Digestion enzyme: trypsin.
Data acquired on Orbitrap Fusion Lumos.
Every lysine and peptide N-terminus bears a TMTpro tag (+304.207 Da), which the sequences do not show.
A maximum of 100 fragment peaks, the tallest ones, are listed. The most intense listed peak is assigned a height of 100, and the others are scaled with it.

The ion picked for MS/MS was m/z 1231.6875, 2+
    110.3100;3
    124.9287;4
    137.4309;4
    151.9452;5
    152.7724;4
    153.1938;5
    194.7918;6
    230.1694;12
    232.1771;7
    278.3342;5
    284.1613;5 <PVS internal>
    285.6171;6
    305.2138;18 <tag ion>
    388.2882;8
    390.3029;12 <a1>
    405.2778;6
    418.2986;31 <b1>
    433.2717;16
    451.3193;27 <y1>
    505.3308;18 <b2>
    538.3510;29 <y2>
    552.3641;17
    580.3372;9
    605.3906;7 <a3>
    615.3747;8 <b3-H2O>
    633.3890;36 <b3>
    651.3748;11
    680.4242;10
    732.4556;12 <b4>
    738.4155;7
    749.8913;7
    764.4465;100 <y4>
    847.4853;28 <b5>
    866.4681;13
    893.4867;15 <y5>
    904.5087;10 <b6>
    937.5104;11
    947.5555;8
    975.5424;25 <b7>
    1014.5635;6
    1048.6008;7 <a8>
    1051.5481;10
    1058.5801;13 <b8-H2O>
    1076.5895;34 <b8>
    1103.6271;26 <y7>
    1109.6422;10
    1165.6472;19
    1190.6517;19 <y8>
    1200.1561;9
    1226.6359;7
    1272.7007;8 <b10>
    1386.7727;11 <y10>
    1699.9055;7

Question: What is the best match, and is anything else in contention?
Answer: LSQVN(deam)GATPVSPIEPESK
Match probability: 0.99

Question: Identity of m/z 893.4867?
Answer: Ion y5 is the peak at m/z 893.4867: the last 5 residues (EPESK), charge 1+.